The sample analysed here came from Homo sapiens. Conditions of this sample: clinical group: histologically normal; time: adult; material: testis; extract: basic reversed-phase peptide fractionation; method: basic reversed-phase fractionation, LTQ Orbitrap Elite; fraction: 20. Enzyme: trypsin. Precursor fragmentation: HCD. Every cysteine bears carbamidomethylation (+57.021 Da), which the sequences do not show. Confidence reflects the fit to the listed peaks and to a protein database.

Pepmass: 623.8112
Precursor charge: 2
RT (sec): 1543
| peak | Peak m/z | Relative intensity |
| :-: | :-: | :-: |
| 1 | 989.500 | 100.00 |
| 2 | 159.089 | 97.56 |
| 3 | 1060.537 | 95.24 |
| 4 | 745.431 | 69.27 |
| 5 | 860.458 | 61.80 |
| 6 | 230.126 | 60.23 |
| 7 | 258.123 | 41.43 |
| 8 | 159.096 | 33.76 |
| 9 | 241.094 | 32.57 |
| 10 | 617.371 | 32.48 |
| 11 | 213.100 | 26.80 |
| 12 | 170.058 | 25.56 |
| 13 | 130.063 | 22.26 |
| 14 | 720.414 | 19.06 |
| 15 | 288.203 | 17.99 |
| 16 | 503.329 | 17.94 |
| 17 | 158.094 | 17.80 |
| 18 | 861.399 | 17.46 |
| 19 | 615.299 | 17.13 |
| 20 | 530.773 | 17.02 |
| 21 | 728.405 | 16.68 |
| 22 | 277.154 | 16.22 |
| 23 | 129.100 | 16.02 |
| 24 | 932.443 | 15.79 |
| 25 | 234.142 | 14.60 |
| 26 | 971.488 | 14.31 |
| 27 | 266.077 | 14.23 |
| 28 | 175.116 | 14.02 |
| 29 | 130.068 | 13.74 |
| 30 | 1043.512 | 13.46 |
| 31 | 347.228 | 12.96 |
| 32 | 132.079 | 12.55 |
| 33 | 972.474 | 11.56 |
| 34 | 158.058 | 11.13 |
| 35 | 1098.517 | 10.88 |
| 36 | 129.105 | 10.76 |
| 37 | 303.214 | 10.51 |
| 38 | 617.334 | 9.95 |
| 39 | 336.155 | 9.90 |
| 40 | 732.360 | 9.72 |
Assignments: 159.089 imm. W; 230.126 a2; 258.123 b2; 303.214 y2; 503.329 y4; 530.773 y9^2; 615.299 p-NH3^2; 617.371 y5; 728.405 y6-NH3; 745.431 y6; 860.458 y7; 971.488 y8-H2O; 972.474 y8-NH3; 989.500 y8; 1043.512 y9-NH3; 1060.537 y9
Likeliest peptide: WAEDQNSLRK (very high)
Molecular formula: C53H83N17O18; Calculated monoisotopic mass: 1245.6102 Da; Error: -1.9 ppm; Backbone bonds with an ion: 7 of 9